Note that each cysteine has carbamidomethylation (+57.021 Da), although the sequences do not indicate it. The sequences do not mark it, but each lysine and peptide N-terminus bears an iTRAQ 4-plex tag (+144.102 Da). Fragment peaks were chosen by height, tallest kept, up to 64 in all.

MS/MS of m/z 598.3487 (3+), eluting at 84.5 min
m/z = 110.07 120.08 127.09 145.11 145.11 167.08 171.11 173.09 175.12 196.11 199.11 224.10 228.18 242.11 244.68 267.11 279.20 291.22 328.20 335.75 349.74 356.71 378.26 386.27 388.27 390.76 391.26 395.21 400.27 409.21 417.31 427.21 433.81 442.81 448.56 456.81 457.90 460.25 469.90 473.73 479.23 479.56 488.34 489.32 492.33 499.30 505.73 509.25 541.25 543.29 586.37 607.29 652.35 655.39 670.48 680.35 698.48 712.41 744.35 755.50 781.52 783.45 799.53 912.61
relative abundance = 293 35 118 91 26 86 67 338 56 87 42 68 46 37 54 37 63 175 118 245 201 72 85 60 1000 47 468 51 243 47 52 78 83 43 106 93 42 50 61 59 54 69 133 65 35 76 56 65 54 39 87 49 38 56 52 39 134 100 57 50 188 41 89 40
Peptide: KAPLTLAGS(ph)PTPK [99%]
Modified residues: phosphorylation on S9
Calculated mass: 1792.0225 Da
Bonds covered: 10 of 12
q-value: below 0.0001
Species: Mus musculus
Neutral mass: 1792.024 Da
Residues whose order the peaks leave open: P3-L4, G8-S9
What each peak is: 145.11 tag ion, 171.11 int(PT-CO), 199.11 int(PT), 244.68 b2++, 291.22 y1+, 328.20 y5-H3PO4++, 349.74 b4++, 356.71 y6-H3PO4++, 388.27 y2+, 391.26 b5-H2O++, 400.27 b5++, 417.31 b1+, 456.81 b6++, 488.34 b2+, 489.32 y3+, 492.33 b7++, 586.37 y4+, 655.39 y5-H3PO4+, 670.48 a4+, 680.35 y12-NH3++, 698.48 b4+, 712.41 y6-H3PO4+, 781.52 b5-H2O+, 783.45 y7-H3PO4+, 799.53 b5+, 912.61 b6+

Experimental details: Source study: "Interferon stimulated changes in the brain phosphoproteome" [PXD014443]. Taxonomy: Mus musculus. The study asks how type I interferon (IFN-α) changes protein phosphorylation in the brain. Primary mouse microglia and astrocytes were treated with IFN-α for 0, 5, 15 and 30 min, and cerebella of transgenic GIFN39 mice with brain-targeted IFN-α production were compared with wild-type mice. Conditions were multiplexed with isobaric labels, and peptides were split into phospho-enriched and non-phosphorylated populations with HILIC fractionation. Sample details: material: primary astrocytes; extract: singly phosphorylated peptides; fraction: 2. Digestion was done with trypsin. What were the spectra measured on? Q Exactive.